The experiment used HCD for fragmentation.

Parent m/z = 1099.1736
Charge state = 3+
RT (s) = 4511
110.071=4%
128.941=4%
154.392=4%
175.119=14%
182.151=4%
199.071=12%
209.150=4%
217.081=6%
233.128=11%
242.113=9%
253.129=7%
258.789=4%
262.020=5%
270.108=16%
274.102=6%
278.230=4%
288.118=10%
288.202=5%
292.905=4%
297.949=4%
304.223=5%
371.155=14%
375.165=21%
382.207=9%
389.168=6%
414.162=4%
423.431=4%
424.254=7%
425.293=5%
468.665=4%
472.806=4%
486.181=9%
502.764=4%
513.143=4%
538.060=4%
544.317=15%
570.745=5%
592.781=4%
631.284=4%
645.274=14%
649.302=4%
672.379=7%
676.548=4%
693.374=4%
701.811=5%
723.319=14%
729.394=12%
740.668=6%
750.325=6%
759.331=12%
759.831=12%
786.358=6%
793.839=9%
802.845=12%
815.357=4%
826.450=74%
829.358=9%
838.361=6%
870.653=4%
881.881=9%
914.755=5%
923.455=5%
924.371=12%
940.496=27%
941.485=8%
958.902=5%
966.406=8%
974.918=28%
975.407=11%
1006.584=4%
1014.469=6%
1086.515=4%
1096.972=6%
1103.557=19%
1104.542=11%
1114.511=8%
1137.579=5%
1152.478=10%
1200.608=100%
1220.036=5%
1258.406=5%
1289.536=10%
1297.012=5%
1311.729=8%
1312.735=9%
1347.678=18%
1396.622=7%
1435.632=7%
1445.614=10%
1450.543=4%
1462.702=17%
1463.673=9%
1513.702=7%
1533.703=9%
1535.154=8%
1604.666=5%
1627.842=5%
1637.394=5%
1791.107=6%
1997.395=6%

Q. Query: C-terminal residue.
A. R, that is, arginine.

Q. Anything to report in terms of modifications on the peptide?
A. Yes. To report: acetylation on the N-terminus.

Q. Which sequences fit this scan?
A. [+42.0106]-SSATDPWHLDHLDSASADFPYNPGQGQAIR - 0.99

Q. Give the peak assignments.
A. 110.071 immonium H, 175.119 y1, 199.071 b2-18, 217.081 b2, 270.108 b3-18, 274.102 internal-DSA, 288.118 b3, 288.202 y2, 371.155 b4-18, 375.165 internal-PYN, 389.168 b4, 486.181 b5-18, 544.317 y5, 645.274 b11^2, 649.302 internal-PWHLD, 672.379 y6, 701.811 b12^2, 729.394 y7, 750.325 b13-18^2, 759.331 b13^2, 759.831 b13^2+i, 793.839 b14-18^2, 802.845 b14^2, 826.450 y8, 829.358 b15-18^2, 838.361 b15^2, 881.881 b16^2, 923.455 y9-17, 924.371 b8, 940.496 y9, 974.918 b18^2, 1086.515 y10-17, 1096.972 b20^2, 1103.557 y10, 1152.478 b10, 1200.608 y11, 1289.536 b11, 1347.678 y12, 1462.702 y13, 1604.666 b14

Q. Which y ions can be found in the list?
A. y1, y2, y5, y6, y7, y8, y9, y10, y11, y12 and y13.

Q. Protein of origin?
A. Contactin-associated protein-like 2 (CNTNAP2, Q9UHC6), residues 1225 to 1254.

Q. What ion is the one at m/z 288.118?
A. The annotation at m/z 288.118 is b3, which stands for the first 3 residues (SSA), charge 1+.

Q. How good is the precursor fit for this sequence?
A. With a calculated m/z of 1099.1728, the error comes to +0.7 ppm.